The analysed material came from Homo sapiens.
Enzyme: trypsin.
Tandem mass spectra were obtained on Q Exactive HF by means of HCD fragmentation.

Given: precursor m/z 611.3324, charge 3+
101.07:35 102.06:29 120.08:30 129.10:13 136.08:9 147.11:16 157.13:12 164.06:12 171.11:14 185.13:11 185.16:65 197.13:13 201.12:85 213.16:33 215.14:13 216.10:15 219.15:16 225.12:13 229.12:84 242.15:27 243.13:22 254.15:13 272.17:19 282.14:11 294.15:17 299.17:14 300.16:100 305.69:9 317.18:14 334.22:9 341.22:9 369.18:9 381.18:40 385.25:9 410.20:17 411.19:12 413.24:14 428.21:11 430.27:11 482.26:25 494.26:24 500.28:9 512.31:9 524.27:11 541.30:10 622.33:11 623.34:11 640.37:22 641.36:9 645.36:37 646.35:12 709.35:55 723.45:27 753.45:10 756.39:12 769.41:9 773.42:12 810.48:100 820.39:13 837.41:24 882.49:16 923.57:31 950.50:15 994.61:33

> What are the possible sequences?
VLQGLEIELQSQLSM(ox)K (99%)

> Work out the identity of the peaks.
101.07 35 imm(Q)
102.06 29 imm(E)
120.08 30 unassigned
129.10 13 y1-H2O+
136.08 9 unassigned
147.11 16 y1+
157.13 12 unassigned
164.06 12 unassigned
171.11 14 unassigned
185.13 11 unassigned
185.16 65 a2+
197.13 13 unassigned
201.12 85 unassigned
213.16 33 b2+
215.14 13 unassigned
216.10 15 unassigned
219.15 16 unassigned
225.12 13 unassigned
229.12 84 unassigned
242.15 27 unassigned
243.13 22 unassigned
254.15 13 unassigned
272.17 19 unassigned
282.14 11 unassigned
294.15 17 y2+
299.17 14 internal-LQG
300.16 100 unassigned
305.69 9 unassigned
317.18 14 y3-CH4SO+
334.22 9 unassigned
341.22 9 b3+
369.18 9 unassigned
381.18 40 y3+
385.25 9 unassigned
410.20 17 y7-H2O++
411.19 12 unassigned
413.24 14 unassigned
428.21 11 unassigned
430.27 11 y4-CH4SO+
482.26 25 unassigned
494.26 24 y4+
500.28 9 unassigned
512.31 9 unassigned
524.27 11 unassigned
541.30 10 unassigned
622.33 11 y5+
623.34 11 b6-NH3+
640.37 22 b6+
641.36 9 unassigned
645.36 37 y6-CH4SO+
646.35 12 unassigned
709.35 55 y6+
723.45 27 unassigned
753.45 10 b7+
756.39 12 unassigned
769.41 9 unassigned
773.42 12 y7-CH4SO+
810.48 100 unassigned
820.39 13 y7-NH3+
837.41 24 y7+
882.49 16 b8+
923.57 31 unassigned
950.50 15 y8+
994.61 33 unassigned
Looks chimeric with: DIALSLPQLPR (2+), giving b2+ 229.12, y2+ 272.17, b3+ 300.16, b4+ 413.24, y6+ 723.45, y7+ 810.48, y8+ 923.57, y9+ 994.61